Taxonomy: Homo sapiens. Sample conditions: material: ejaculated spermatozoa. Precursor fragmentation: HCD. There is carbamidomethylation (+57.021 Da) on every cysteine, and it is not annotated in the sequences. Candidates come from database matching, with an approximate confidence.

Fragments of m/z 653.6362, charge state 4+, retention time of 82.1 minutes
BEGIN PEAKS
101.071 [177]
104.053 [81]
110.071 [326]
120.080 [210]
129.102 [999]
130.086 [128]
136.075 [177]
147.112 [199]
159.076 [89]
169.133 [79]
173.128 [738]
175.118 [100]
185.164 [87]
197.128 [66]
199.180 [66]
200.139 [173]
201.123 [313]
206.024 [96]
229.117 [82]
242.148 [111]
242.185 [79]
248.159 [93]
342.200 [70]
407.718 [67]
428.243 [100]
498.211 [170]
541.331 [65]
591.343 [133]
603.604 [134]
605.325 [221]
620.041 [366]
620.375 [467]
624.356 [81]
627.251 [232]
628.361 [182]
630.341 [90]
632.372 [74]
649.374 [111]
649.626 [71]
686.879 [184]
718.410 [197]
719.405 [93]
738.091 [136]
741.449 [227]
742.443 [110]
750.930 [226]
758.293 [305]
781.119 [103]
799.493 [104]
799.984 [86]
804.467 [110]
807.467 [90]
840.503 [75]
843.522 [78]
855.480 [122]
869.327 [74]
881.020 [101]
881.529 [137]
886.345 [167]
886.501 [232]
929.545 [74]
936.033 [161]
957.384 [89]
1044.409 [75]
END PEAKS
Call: SLAKDLIVSALKLIQYHLTQQTK [99%]
Mass error: +1.8 ppm
Share of listed intensity explained: 63%
Protein match: A-kinase anchor protein 4 (AKAP4, Q5JQC9)
Location: 539-561
Organism: Homo sapiens
Order taken from the database: S1-L2, A3-K4, D5-L6, S9-A10, I14-Y16, T19-Q21
Peaks accounted for: y1 +K (147.11); y2 +T (248.16); y5 +TQQ (605.33); y6 +L (718.41); y7 +H (855.48); y7++ (428.24); y10++ +IQY (630.34); y11++ +L (686.88); y12++ +K (750.93); y13++ +L (807.47); y15++ +SA (886.50); y15+++ (591.34); y16++ +V (936.03); y16+++ (624.36); y19+++ +DLI (738.09); y21+++ +AK (804.47); y21++++ (603.60); b2 +SL (201.12); b6 (628.36); b7 +I (741.45); b8 +V (840.50); y1-H2O (129.10); y1-NH3 (130.09); a2 (173.13); parent-NH3++++ (649.37); int. SA (159.08); int. AK (200.14); int. DL (229.12); int. IQ (242.15); int. LK (242.19); int. DLI (342.20); immonium Q (101.07); immonium H (110.07); immonium Y (136.08); parent-NH3++++ iso1 (649.63)